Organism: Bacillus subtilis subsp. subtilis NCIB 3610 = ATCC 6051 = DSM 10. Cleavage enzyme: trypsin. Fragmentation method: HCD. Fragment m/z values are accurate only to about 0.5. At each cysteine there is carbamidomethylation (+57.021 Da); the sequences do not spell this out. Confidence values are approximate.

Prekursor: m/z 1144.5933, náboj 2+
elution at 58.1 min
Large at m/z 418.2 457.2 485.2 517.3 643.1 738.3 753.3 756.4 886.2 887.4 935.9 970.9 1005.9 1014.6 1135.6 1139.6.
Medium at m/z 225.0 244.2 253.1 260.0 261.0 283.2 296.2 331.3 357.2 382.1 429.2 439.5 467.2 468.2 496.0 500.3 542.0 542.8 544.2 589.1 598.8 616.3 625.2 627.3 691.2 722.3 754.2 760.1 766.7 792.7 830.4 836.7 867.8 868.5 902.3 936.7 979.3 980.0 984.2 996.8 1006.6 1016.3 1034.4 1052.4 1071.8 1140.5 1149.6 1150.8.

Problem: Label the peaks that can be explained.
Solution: 331.3 y3 +ALK, 418.2 y4 +S, 517.3 y5 +V, 616.3 y6 +V, 753.3 y7 +H, 868.5 y8 +D, 1052.4 y10 +AI, 1139.6 y11 +S, 970.9 y18^2+, 1014.6 y19^2+ +S, 261.0 b2 +IF, 485.2 b4 +SH, 643.1 b6 +GT, 756.4 b7 +L, 887.4 b8 +M, 1034.4 b9 +F, 1149.6 b10 +D, 935.9 b17^2+, 500.3 y5-NH3, 467.2 b4-H2O, 625.2 b6-H2O, 738.3 b7-H2O, 457.2 a4, 1135.6 precursor-H2O^2+, 754.2 y7 M+1, 1140.5 y11 M+1

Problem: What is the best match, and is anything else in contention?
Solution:
* IFSHGTLMFDSAIDHVVSALK | confident